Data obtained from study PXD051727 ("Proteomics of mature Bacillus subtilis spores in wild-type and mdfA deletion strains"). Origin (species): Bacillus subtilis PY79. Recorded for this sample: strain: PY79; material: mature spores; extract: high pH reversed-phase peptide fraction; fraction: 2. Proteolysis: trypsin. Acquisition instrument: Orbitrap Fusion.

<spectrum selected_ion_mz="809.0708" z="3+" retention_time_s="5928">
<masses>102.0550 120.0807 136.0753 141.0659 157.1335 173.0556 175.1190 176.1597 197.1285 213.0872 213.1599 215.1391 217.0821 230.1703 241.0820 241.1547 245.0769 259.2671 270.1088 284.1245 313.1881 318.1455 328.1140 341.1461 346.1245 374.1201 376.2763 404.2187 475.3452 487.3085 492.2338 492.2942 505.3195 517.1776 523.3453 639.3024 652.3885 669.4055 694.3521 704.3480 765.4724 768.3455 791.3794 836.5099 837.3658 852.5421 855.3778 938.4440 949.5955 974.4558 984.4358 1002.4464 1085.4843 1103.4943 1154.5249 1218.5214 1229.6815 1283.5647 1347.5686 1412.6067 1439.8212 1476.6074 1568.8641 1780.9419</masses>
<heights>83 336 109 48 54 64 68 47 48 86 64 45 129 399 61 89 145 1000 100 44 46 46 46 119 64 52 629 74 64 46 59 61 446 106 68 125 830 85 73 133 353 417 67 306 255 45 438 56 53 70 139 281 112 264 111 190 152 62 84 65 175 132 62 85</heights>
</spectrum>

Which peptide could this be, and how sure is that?
(+229.16)-DM(+15.99)FESFTDEEIAIFEK(+229.16)
Est. probability: 99%

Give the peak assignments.
immonium E = 102.0550 | immonium F = 120.0807 | internal-ES = 217.0821 | whole tag = 230.1703 | internal-DE = 245.0769 | internal-TDE-H2O = 328.1140 | internal-TDE = 346.1245 | internal-DEE = 374.1201 | y1 = 376.2763 | y2-H2O = 487.3085 | b2 = 492.2338 | y2 = 505.3195 | b3 = 639.3024 | y3 = 652.3885 | b4-CH4SO = 704.3480 | y4 = 765.4724 | b4 = 768.3455 | b5-CH4SO = 791.3794 | y5 = 836.5099 | b5-H2O = 837.3658 | b5 = 855.3778 | b6-CH4SO = 938.4440 | y6 = 949.5955 | a6 = 974.4558 | b6-H2O = 984.4358 | b6 = 1002.4464 | b7-H2O = 1085.4843 | b7 = 1103.4943 | b8-CH4SO = 1154.5249 | b8 = 1218.5214 | b9-CH4SO = 1283.5647 | b9 = 1347.5686 | b10-CH4SO = 1412.6067 | b10 = 1476.6074

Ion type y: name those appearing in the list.
y1, y2, y3, y4, y5 and y6.

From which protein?
Uncharacterized HTH-type transcriptional regulator YsmB (ysmB, P97247), residues 119 to 134.

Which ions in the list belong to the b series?
b2, b3, b4, b5, b6, b7, b8, b9 and b10.